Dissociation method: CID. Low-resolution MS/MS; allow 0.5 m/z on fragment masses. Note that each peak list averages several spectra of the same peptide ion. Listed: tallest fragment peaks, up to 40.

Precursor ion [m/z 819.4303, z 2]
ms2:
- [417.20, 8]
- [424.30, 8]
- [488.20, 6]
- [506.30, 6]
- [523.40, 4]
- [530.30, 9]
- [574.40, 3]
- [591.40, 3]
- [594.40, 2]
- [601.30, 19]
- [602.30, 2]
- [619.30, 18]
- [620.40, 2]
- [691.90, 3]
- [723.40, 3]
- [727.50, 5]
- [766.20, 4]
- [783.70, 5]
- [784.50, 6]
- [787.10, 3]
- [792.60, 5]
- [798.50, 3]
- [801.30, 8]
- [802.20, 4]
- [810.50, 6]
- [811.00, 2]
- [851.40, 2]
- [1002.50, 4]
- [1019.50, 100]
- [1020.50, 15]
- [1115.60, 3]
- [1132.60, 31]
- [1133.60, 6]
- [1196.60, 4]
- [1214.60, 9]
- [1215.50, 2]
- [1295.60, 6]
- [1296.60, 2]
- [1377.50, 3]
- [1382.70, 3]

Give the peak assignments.
424.30 y3 +YNK | 523.40 y4 +V | 594.40 y5 +A | 723.40 y6 +E | 851.40 y7 +Q | 1019.50 y9 +PA | 1132.60 y10 +L | 1295.60 y11 +Y | 1382.70 y12 +S | 691.90 y12^2+ | 727.50 y13^2+ +A | 619.30 b6 | 1214.60 b12 | 1002.50 y9-17 | 488.20 b5-18 | 601.30 b6-18 | 1196.60 b12-18 | 591.40 a6 | 810.50 parent-18^2+ | 620.40 b6 isotope | 1020.50 y9 isotope | 1133.60 y10 isotope | 1215.50 b12 isotope | 1296.60 y11 isotope

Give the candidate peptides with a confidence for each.
1. ALASYLPAQEAVYNK 99%